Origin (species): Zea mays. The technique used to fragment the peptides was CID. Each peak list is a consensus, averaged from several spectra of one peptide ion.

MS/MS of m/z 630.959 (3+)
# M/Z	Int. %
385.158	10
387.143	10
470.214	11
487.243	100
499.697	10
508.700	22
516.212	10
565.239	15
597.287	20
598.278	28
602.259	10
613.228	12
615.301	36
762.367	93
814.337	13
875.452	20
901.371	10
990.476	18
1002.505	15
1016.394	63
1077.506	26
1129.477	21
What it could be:
1. SGSHFNPSSDLFQPNEK [90%]
Theoretical neutral mass: 1889.8544 Da; Bond coverage: 7 of 16; Order taken from the database: S1-F5, N6-S8, P14-K17
Explained peaks: {"487.243": "y4", "615.301": "y5", "762.367": "y6", "875.452": "y7", "990.476": "y8", "1077.506": "y9", "516.212": "b5", "814.337": "b8", "901.371": "b9", "1016.394": "b10", "508.700": "b10++", "1129.477": "b11", "565.239": "b11++", "470.214": "y4-NH3", "597.287": "y5-H2O", "598.278": "y5-NH3", "613.228": "b6-NH3", "499.697": "b10-H2O++", "387.143": "int(PSSD)"}